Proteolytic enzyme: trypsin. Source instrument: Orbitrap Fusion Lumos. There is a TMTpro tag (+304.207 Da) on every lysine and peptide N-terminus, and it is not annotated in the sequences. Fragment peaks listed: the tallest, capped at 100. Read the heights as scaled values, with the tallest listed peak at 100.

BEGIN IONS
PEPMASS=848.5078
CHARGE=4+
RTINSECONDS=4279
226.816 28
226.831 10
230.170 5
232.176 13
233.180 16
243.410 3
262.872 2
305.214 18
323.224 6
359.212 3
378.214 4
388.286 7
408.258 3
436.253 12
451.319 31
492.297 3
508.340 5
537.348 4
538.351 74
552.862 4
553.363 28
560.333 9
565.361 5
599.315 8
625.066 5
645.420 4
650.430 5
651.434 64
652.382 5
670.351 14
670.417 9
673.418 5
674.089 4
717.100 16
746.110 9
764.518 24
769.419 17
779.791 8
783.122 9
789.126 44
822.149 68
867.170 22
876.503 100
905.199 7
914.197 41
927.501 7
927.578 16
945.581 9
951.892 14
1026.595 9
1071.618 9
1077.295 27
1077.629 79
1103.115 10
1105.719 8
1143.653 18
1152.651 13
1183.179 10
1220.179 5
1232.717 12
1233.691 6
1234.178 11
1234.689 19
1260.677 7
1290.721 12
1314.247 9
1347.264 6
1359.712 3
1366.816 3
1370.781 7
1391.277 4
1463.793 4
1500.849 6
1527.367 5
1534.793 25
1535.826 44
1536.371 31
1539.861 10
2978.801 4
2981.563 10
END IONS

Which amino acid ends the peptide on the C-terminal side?
K, lysine.

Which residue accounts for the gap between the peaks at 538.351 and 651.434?
Observed difference: 113.083. Matching residue: leucine or isoleucine (L/I). Residue mass: 113.084.

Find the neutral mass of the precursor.
Evaluating 4 × (m/z − 1.00728) gives 3390.002 Da.

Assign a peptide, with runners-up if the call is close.
PGTIKPHTKFESEVYILSK
Posterior probability: 99%
Alternatives: none close

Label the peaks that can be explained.
- 305.214: intact tag
- 451.319: y1
- 538.351: y2
- 553.363: b5^2
- 560.333: b3
- 625.066: b9^3
- 645.420: a4
- 651.434: y3
- 670.417: b7^2
- 673.418: b4
- 674.089: b10^3
- 717.100: b11^3
- 746.110: b12^3
- 764.518: y4
- 789.126: b13^3
- 822.149: b14^3
- 876.503: b15^3
- 914.197: b16^3
- 927.578: y5
- 951.892: b17^3
- 1026.595: y12^2
- 1105.719: b5
- 1143.653: y14^2
- 1183.179: b13^2
- 1232.717: b14^2
- 1314.247: b15^2
- 1370.781: b16^2

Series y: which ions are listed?
y1, y2, y3, y4, y5, y12 and y14.

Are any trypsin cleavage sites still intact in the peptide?
No cut occurred after K9, so the count is 1.